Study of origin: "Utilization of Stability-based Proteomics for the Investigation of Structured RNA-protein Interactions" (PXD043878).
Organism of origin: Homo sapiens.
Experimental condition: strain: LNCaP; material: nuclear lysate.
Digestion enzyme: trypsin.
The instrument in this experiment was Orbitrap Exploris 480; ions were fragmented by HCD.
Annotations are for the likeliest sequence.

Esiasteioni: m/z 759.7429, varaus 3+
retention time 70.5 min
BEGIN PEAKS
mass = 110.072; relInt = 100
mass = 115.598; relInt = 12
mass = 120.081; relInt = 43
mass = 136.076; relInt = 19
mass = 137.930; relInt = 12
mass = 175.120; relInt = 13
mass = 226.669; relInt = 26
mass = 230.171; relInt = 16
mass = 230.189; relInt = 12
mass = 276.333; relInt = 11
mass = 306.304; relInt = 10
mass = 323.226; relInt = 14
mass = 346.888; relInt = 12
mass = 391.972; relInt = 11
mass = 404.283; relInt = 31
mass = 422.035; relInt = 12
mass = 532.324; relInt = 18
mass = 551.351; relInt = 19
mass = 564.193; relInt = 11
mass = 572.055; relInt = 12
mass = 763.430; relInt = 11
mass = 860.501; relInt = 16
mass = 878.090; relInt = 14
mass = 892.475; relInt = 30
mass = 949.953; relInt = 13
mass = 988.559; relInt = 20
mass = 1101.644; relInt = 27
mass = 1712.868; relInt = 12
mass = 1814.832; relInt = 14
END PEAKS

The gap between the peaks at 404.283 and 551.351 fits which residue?
Here the gap is 147.068, a match for phenylalanine (F) with its residue mass of 147.068.

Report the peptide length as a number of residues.
16 residues in total.

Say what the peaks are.
| m/z | ion |
|---|---|
| 175.120 | y(1) +R |
| 532.324 | y(4) +PFL |
| 860.501 | y(7) +TLN |
| 988.559 | y(8) +Q |
| 1101.644 | y(9) +L |
| 404.283 | b(1) +(tmtpro)-V |
| 551.351 | b(2) +F |
| 763.430 | b(4) +PD |
| 892.475 | b(5) +E |
| 110.072 | Imm-H |
| 120.081 | Imm-F |

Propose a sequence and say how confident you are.
(tmtpro)-VFPDEFHLQTLNPFLR (0.99)

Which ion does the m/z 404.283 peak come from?
The annotation at m/z 404.283 is b(1), which stands for the first residue (V), charge 1+.

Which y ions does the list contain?
y1, y4, y7, y8 and y9.

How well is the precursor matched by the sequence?
Against the calculated m/z of 759.7499, the error is -9.2 ppm.

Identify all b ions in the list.
b1, b2, b4 and b5.